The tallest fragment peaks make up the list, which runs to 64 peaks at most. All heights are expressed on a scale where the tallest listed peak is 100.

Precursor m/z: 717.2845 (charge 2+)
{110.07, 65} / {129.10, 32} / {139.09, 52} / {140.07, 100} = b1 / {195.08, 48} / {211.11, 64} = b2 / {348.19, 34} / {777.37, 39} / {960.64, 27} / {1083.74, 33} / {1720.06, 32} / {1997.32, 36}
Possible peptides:
1. [+42.0106]-PAEEDPAAM[+15.9949]EC[+57.0215]R (confidence 60%)
Observed mass: 1432.554 Da

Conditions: The study's record names Spodoptera frugiperda and Trichoplusia ni. Experimental condition: strain: Sf21; material: cells; extract: tryptic peptides, high pH reversed-phase prefractionated; method: MaxQuant Andromeda peak list, HCD FTMS. Digest: trypsin. Processing: isotope clusters collapsed and converted to charge 1; other peaks left as measured.